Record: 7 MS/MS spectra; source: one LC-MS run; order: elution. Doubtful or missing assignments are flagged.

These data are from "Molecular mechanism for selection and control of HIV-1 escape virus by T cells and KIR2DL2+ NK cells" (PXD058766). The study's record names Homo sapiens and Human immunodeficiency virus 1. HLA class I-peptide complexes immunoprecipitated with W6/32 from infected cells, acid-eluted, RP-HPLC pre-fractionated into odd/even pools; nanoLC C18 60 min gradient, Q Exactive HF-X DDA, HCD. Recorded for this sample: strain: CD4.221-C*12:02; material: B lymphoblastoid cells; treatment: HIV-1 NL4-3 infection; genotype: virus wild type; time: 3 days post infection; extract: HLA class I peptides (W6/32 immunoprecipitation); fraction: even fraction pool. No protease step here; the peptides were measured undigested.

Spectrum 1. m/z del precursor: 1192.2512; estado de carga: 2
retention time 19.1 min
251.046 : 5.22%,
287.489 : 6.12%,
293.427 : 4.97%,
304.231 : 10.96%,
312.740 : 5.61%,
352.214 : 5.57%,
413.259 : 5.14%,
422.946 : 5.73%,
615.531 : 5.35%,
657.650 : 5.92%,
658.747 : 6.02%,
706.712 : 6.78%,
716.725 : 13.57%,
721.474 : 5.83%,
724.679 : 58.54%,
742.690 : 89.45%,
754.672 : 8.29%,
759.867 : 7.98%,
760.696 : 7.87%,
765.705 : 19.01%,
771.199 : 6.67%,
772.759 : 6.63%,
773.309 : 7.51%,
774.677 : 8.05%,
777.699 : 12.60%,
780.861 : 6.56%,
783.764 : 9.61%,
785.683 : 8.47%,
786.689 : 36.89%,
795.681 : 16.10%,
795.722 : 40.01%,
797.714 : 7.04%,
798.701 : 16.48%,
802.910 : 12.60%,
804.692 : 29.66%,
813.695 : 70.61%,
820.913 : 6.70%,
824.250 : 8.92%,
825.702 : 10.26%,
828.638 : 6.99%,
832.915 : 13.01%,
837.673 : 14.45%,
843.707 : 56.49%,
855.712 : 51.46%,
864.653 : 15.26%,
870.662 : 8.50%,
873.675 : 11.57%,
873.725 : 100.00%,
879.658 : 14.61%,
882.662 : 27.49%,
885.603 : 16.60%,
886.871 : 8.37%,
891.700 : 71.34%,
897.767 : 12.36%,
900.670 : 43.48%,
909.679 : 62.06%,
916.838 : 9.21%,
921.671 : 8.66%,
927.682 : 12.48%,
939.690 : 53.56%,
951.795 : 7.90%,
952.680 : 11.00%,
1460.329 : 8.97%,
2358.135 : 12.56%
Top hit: unknown

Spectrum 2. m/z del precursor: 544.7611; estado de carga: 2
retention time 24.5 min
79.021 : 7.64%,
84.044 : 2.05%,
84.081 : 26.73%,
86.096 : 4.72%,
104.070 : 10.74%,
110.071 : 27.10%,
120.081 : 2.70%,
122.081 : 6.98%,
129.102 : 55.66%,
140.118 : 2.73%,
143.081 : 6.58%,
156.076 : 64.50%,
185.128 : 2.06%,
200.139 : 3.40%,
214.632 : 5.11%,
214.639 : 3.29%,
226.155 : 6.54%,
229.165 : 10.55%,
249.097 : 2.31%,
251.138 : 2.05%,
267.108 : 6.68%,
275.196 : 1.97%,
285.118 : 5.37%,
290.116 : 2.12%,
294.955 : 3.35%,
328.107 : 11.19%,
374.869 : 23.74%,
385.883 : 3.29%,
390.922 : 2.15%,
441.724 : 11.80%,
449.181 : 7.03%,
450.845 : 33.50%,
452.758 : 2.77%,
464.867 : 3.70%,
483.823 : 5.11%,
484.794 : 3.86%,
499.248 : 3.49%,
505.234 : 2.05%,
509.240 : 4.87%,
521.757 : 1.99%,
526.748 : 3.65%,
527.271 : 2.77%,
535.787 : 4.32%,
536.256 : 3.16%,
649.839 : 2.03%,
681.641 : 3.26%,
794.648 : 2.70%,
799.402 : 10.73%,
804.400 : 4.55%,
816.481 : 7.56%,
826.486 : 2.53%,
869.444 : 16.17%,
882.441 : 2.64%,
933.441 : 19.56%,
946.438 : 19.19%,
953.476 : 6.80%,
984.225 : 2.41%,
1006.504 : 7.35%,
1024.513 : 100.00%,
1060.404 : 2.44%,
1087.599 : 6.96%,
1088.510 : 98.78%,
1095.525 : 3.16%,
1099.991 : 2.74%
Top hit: AAM(+15.99)GSRLTEH (fairly high)
Fragment matches:
* 1088.510 = p
* 156.076 = y1
* 110.071 = H immonium
* 933.441 = b9
* 946.438 = y8
* 869.444 = b9-CH4SO
* 799.402 = y7
* 953.476 = y9-CH4SO
* 267.108 = y2-H2O
* 143.081 = b2
* 285.118 = y2
* 509.240 = y9 2+
* 86.096 = L/I immonium
* 804.400 = b8
* 499.248 = y4
* 882.441 = y8-CH4SO
* 290.116 = b3
* 84.044 = E-H2O immonium

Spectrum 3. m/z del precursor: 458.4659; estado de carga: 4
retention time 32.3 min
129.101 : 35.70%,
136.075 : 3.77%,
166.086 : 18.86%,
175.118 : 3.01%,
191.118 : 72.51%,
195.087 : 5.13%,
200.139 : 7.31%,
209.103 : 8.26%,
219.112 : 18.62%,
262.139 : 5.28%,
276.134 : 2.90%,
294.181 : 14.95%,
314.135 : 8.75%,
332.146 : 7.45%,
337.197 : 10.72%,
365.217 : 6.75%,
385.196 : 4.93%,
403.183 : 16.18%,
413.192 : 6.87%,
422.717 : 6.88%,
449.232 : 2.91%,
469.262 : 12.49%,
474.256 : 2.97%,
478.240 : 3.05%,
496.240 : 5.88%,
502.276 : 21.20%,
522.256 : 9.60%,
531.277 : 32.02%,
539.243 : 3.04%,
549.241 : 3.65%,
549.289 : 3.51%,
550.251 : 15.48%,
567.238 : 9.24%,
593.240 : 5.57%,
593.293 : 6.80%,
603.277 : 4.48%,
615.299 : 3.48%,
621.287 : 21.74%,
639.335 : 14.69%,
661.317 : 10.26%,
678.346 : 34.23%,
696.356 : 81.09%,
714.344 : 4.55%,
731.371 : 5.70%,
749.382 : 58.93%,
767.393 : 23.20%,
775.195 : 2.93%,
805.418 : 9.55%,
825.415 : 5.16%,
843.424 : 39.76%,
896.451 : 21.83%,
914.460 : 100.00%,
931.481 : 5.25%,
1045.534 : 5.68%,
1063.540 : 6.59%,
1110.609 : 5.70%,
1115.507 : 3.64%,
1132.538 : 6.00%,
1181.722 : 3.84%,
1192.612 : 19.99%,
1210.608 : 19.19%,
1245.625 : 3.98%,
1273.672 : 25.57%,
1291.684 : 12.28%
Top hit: RGTYHNKSFFTDDDK (very low)
Fragment matches:
* 129.101 = y1-H2O
* 661.317 = b11-H2O 2+
* 593.240 = y5
* 262.139 = y2
* 136.075 = Y immonium
* 615.299 = b5
* 478.240 = b4

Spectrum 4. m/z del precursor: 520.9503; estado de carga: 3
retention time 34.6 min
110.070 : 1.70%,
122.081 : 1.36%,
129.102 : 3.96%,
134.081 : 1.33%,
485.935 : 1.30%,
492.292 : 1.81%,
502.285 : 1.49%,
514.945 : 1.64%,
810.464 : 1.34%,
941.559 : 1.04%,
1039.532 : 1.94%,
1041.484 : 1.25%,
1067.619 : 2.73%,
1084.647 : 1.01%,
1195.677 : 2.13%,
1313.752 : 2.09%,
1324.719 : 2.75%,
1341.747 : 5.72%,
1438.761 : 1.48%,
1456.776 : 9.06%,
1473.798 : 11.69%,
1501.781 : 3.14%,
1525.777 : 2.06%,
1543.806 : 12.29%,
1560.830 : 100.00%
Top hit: RQLRNRLFQENS (low)
Fragment matches:
* 1560.830 = p
* 1341.747 = b10
* 1324.719 = b10-NH3
* 1067.619 = b8-NH3
* 1195.677 = b9-NH3
* 1313.752 = a10
* 514.945 = p-H2O 3+
* 1438.761 = b11-NH3
* 134.081 = b2-H2O 2+
* 1084.647 = b8

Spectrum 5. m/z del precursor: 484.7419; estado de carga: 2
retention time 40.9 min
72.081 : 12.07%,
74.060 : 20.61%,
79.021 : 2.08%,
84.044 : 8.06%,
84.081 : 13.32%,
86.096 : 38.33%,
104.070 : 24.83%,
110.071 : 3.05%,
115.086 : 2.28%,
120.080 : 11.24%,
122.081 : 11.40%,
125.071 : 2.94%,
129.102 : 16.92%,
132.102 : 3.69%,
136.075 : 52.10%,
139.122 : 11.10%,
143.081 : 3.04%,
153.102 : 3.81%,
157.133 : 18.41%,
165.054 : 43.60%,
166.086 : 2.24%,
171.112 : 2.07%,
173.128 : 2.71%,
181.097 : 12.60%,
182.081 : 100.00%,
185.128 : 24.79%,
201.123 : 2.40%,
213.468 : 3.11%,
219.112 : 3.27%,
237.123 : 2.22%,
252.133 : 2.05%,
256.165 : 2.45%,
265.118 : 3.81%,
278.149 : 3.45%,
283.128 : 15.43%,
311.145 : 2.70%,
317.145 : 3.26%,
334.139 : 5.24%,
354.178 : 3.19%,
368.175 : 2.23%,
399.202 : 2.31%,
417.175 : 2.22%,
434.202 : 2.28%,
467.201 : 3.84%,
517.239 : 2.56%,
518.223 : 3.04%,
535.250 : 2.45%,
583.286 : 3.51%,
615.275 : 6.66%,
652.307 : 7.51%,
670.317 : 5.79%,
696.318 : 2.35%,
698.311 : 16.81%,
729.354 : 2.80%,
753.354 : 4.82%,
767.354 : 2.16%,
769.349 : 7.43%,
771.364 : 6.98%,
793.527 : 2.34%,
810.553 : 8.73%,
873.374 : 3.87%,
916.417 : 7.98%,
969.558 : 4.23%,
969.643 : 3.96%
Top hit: no peptide assigned

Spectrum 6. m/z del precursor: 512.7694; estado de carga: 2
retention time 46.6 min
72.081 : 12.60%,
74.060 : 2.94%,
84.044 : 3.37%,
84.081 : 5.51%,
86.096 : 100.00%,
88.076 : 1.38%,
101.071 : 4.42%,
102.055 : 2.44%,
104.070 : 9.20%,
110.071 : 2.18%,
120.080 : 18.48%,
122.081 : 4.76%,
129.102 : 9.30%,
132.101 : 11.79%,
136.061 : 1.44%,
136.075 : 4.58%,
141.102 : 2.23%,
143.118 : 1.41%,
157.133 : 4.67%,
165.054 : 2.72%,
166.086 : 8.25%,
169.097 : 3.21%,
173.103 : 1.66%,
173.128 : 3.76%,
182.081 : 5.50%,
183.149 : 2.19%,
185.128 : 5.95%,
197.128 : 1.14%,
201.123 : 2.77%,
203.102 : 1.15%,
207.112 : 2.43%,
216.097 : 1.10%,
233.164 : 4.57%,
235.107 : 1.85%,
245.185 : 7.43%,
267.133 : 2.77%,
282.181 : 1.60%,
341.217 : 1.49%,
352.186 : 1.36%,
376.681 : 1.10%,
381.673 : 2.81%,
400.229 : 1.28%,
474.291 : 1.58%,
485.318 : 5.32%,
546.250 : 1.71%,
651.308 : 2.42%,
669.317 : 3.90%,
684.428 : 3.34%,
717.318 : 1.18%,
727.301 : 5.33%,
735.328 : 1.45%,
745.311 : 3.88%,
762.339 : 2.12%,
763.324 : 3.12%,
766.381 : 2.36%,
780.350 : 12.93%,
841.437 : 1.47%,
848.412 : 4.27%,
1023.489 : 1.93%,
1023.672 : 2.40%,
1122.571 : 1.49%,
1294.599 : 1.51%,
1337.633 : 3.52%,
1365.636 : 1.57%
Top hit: FSKDSSQIL (very low); else HPISSEELL (very low)
Another sequence also explains some of the peaks.
Fragment matches (top candidate):
* 86.096 = L/I immonium
* 120.080 = F immonium
* 780.350 = b7
* 132.101 = y1
* 245.185 = y2
* 84.081 = K-NH3 immonium
* 101.071 = Q immonium
* 84.044 = Q-NH3 immonium
* 763.324 = b7-NH3
* 381.673 = b7-H2O 2+
* 207.112 = a2
* 762.339 = b7-H2O
* 235.107 = b2
* 216.097 = SQ internal

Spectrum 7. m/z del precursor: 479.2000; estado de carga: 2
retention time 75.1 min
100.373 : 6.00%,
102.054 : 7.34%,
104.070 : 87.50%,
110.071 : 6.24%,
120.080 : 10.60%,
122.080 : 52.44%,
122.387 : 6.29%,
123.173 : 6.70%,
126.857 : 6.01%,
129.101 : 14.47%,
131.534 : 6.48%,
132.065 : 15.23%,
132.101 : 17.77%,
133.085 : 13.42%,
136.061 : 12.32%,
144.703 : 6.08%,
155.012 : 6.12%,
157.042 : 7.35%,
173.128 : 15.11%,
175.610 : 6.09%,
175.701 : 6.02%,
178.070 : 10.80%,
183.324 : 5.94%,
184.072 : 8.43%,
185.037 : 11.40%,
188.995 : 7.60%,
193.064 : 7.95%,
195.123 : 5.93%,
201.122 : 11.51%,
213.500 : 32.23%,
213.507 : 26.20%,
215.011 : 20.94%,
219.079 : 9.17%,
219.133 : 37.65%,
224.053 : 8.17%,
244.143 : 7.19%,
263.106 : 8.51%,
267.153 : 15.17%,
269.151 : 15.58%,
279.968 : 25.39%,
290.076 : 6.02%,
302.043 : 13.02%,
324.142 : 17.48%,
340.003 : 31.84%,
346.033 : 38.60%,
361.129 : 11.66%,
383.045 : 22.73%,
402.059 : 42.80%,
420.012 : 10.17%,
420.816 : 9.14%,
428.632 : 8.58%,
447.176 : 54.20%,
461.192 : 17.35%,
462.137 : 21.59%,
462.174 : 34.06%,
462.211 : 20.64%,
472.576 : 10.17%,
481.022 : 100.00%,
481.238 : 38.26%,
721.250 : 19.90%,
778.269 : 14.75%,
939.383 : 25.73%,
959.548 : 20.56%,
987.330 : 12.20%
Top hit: none found